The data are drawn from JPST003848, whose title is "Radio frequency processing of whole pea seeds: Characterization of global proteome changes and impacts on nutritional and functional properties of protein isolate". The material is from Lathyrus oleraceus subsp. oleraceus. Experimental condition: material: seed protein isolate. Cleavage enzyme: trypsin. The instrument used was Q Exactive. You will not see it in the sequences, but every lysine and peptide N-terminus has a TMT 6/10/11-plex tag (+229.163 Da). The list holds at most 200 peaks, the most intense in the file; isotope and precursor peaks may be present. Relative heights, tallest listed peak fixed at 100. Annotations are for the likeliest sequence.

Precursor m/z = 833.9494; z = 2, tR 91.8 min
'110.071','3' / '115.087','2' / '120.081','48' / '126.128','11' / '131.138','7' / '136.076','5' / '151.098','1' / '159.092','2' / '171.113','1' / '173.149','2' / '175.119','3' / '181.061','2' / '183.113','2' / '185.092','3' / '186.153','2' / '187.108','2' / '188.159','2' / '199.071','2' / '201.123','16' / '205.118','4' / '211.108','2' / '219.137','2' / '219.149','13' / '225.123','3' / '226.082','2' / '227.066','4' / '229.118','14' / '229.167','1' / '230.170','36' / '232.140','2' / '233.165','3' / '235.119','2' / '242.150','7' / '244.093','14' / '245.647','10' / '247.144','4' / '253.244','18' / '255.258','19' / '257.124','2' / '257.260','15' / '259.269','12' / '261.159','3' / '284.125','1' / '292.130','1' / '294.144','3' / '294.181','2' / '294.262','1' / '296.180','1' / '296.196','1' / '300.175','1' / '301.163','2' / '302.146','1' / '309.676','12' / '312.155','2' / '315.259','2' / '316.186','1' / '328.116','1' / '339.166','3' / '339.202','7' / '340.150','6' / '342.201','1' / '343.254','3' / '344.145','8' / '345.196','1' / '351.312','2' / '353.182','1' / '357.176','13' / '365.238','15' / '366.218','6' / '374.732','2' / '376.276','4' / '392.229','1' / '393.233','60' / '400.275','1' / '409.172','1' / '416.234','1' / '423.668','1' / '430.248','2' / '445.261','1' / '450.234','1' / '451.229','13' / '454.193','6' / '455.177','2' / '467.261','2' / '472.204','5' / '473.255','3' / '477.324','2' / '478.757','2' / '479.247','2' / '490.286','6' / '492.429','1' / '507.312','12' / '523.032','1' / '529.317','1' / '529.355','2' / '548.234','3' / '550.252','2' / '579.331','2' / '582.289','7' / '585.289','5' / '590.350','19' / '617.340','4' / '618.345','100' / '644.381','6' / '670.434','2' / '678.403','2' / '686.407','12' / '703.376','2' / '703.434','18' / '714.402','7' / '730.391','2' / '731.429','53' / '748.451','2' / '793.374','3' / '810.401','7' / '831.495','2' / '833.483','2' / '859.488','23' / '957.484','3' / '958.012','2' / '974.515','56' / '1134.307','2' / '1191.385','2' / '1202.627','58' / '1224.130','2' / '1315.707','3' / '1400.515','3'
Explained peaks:
205.118 y2 +VS
393.233 b1 +Y
490.286 b2 +P
618.345 b3 +Q
731.429 b4 +L
859.488 b5 +Q
974.515 b6 +D
1202.627 b8 +LD
1315.707 b9 +L
187.108 y2-H2O
714.402 b4-NH3
957.484 b6-NH3
365.238 a1
590.350 a3
703.434 a4
831.495 a5
201.123 int(DL-CO)
219.149 int(FV-CO)
229.118 int(DL)
233.165 int(LF-CO)
242.150 int(QL)
244.093 int(QD)
247.144 int(FV)
261.159 int(LF)
339.202 int(PQL)
342.201 int(LDL)
344.145 int(DLD)
357.176 int(LQD)
467.261 int(PQLQ)
472.204 int(QDLD)
582.289 int(PQLQD)
120.081 imm. F
136.076 imm. Y
230.170 intact tag
126.128 reporter ion
131.138 reporter ion
Suggested sequence: YPQLQDLDLFVS (prob. 99%)
Elemental formula: C75[13C]4H120N15[15N]O23 | Calculated mass: 1665.8817 Da | Precursor mass error: +1.5 ppm | Explained intensity: 68% | Bonds covered: 9 of 11 | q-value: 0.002